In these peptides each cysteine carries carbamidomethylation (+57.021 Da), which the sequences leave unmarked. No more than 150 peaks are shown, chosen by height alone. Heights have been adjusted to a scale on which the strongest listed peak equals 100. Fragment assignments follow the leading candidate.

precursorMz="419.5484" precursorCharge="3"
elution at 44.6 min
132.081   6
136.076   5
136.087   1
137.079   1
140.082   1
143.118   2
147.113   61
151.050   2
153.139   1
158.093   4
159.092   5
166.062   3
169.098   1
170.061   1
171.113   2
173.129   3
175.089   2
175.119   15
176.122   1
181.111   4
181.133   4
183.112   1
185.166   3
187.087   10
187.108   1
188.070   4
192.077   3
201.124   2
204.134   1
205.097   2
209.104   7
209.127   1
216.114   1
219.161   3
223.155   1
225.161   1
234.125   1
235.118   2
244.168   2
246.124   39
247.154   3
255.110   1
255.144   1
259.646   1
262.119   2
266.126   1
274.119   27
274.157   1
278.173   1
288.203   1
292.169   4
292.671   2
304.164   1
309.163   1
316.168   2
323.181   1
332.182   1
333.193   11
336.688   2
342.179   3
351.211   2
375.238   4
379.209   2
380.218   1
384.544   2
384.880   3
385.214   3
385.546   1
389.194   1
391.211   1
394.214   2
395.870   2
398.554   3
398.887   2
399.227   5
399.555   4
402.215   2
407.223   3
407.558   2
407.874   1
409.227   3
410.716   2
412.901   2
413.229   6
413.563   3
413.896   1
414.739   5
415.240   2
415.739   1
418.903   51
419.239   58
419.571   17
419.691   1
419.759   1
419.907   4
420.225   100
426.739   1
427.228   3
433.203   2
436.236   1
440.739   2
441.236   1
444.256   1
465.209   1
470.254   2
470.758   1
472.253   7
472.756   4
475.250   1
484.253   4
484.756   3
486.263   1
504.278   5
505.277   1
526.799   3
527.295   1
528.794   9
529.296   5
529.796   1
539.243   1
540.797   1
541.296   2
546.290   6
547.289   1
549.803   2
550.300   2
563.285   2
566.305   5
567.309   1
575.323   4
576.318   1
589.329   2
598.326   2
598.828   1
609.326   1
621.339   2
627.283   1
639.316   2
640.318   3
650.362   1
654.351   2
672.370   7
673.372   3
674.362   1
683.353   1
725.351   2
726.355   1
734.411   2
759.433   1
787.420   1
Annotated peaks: 205.097 is y1 +W, 262.119 is y2 +G, 640.318 is y6, 389.194 is y7++ +H, 395.870 is y11+++, 209.104 is b2 +AH, 266.126 is b3 +G, 379.209 is b4 +L, 309.163 is b6++ +TH, 787.420 is b8 +GL, 394.214 is b8++, 187.087 is y1-H2O, 385.214 is b8-H2O++, 181.111 is a2, 159.092 is Imm-W
Top hit: AHGLTHGLAHGW 80%
Observed mass: 1255.623 Da

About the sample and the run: In terms of species, the sample is from Bombyx mori. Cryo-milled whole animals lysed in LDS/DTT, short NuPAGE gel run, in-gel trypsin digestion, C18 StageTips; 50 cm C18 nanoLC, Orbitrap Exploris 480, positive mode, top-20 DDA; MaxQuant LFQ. Sample conditions: material: whole animal; time: pupa, day 3 post-pupation; stage: pupa. Protein digestion was performed with trypsin. For these measurements the instrument was Orbitrap Exploris 480 and fragmentation was done by HCD.